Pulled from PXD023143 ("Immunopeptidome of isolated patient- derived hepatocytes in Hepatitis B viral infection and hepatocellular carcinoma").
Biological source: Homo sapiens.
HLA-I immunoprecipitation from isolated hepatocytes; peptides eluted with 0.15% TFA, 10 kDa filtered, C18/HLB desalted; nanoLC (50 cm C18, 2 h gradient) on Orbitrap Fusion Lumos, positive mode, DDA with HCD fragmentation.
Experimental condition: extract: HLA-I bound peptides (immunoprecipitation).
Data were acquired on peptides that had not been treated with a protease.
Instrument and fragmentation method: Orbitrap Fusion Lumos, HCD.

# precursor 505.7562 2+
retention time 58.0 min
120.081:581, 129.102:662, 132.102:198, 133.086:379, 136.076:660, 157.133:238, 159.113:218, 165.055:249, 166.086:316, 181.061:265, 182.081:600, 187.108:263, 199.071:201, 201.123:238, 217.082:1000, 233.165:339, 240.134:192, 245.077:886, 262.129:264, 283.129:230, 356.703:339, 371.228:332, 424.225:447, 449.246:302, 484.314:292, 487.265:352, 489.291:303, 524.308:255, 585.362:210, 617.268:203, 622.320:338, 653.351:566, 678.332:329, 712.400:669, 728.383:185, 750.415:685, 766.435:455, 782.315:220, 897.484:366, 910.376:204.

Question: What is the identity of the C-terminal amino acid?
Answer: Tyrosine [Y].

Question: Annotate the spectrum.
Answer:
136.076  imm. Y
182.081  y1+
217.082  a2+
245.077  b2+
283.129  y2+
371.228  internal IEK
484.314  internal IEKL
524.308  y4+
653.351  y5+
728.383  b6+
766.435  y6+

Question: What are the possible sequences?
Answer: DEIEKLTY (confident)

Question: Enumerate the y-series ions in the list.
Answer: y1, y2, y4, y5 and y6.

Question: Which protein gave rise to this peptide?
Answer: Carbamoyl-phosphate synthase [ammonia], mitochondrial (CPS1, P31327), residues 865 to 872.